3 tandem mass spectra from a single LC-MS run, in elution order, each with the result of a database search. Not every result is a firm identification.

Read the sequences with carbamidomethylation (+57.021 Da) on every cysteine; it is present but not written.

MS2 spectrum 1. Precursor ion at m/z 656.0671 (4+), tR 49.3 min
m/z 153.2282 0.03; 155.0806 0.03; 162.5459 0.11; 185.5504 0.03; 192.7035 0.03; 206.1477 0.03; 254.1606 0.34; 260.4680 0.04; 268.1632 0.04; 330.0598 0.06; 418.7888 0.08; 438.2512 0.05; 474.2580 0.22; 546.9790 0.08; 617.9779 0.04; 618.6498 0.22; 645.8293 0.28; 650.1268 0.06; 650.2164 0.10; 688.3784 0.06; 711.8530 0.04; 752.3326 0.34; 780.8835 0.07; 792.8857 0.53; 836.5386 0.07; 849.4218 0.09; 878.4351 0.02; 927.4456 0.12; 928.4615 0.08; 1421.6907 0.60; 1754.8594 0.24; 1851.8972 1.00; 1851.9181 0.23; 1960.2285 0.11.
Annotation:
- y13^2+, 645.8293
- y14, 1421.6907
- y15^2+, 792.8857
- y16^2+, 849.4218
- y17, 1754.8594
- y18, 1851.9181
- y18^3+, 617.9779
- b2, 254.1606
- b4-H3PO4, 474.2580
- int(PG), 155.0806
- int(PGI), 268.1632
Ranked matches:
1. RPHT(+79.97)PTPGIYMGRPTYGGGPSVSR - 0.85
2. RPHTPT(+79.97)PGIYMGRPTYGGGPSVSR - 0.05
Share of listed intensity explained: 48%

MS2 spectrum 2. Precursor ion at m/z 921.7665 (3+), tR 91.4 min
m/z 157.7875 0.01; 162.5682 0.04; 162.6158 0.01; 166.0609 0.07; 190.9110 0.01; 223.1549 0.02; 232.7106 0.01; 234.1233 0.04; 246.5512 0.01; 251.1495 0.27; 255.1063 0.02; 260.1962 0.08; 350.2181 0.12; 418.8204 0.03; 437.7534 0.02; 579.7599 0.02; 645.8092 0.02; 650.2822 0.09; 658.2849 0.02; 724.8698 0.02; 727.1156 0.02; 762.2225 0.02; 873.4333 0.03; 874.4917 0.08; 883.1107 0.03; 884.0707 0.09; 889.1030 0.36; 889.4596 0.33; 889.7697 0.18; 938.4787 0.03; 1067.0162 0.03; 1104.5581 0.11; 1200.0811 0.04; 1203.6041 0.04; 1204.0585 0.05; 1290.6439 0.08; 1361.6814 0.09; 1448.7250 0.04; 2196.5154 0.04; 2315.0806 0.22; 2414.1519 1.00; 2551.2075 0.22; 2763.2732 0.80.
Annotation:
- y2, 260.1962
- y7, 874.4917
- y7^2+, 437.7534
- y9, 1104.5581
- y10, 1203.6041
- y11, 1290.6439
- y12, 1361.6814
- y13, 1448.7250
- y13^2+, 724.8698
- y23^3+, 884.0707
- b2, 251.1495
- b3, 350.2181
- b11^2+, 658.2849
- a2, 223.1549
- parent-H3PO4^3+, 889.1030
- parent, 2763.2732
Ranked matches:
1. IHVS(+79.97)DQELQNASASVDDSRLEELK - 0.90
Share of listed intensity explained: 46%

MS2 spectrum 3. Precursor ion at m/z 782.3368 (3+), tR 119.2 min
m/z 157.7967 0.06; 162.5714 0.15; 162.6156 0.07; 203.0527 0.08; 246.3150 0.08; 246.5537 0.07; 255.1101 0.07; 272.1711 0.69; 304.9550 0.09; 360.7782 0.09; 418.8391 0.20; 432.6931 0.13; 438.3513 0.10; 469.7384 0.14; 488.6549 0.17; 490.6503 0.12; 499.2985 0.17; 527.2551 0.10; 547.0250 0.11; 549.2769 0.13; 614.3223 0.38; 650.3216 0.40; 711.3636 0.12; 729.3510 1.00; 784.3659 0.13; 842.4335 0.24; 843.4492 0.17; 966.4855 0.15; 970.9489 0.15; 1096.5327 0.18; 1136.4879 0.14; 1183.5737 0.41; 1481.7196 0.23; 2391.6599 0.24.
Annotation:
- y2, 272.1711
- y4, 499.2985
- y5, 614.3223
- y6, 729.3510
- y7, 842.4335
- b7, 784.3659
- y10-H3PO4, 1096.5327
- y11-H3PO4, 1183.5737
- b9-H3PO4, 966.4855
- b10-H3PO4^2+, 527.2551
Ranked matches:
1. NLHQSGFS(+79.97)LSGS(+79.97)QIDDNIPR - 0.65
2. NLHQS(+79.97)GFSLSGS(+79.97)QIDDNIPR - 0.20
3. something unlisted - 0.15

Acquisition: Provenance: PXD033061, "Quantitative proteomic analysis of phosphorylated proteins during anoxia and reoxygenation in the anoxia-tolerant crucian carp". Biological source: Carassius carassius. Brain tissue lysed, acetone-precipitated, reduced, alkylated and trypsin-digested; phosphopeptides enriched on TiO2; nano-LC C18 50 cm, 180 min gradient; Q Exactive data-dependent top-10 HCD, label-free quantitation. Proteolysis: trypsin. Source instrument: Q Exactive.